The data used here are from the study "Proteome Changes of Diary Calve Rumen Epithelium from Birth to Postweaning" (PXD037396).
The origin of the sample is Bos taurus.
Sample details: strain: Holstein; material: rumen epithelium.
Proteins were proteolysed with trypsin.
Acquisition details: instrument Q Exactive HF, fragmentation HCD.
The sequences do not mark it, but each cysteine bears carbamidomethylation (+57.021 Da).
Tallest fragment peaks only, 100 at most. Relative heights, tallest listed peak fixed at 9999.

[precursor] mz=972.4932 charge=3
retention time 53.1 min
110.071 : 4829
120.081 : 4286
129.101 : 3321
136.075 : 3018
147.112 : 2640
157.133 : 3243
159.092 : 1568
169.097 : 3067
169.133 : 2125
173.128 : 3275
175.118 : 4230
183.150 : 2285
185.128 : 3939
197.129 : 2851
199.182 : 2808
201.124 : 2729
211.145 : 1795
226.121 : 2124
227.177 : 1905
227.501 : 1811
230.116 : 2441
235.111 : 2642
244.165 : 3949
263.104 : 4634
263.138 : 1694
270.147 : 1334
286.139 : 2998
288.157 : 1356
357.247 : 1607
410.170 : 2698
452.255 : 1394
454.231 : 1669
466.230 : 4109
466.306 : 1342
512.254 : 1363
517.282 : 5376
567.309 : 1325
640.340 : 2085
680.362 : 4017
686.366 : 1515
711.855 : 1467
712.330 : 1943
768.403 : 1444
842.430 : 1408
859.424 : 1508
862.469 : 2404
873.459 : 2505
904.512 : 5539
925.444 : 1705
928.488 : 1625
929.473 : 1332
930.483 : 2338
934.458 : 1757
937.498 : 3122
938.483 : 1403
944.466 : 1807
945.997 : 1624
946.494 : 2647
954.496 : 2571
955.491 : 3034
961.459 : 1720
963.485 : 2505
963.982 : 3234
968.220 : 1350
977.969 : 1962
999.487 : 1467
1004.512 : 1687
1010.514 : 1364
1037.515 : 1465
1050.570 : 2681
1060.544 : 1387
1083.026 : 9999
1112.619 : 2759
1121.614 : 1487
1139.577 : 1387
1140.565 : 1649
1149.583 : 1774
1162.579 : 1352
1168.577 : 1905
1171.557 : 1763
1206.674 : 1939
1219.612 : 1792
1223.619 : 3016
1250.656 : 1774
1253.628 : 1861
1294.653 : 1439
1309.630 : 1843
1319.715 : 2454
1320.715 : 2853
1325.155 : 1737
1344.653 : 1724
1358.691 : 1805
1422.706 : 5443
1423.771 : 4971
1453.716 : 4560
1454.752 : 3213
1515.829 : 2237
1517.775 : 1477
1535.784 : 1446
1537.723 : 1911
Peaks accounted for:
- y1 +R, 175.12
- y8, 1004.51
- y10 +SA, 1162.58
- y11 +G, 1219.61
- y13 +PH, 1453.72
- y17++, 934.46
- y18++ +S, 977.97
- y20++ +PL, 1083.03
- y21++ +L, 1139.58
- y23++ +PA, 1223.62
- y25++ +GD, 1309.63
- y27++ +LL, 1422.71
- b2 +AL, 185.13
- b6, 567.31
- y17-H2O++, 925.44
- b5-H2O, 452.26
- a2, 157.13
- internal LGD, 286.14
- imm(H), 110.07
Best candidate: ALLGDPALPLSGPMEPHGSALESLQCVR
Estimated confidence: confident, 99%
Modified residues: only the fixed ones
Chemical formula: C126H207N35O40S2
Theoretical neutral mass: 2914.4681 Da
Error: -3.5 ppm
Matched intensity: 24%
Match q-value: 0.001
Protein: Histone deacetylase 10 (HDAC10, G5E5E4)
Taxon: Bos taurus
Residues the ladder does not order: G4-D5, P9-L10, G12-E15, P16-H17, S19-A20, L21-V27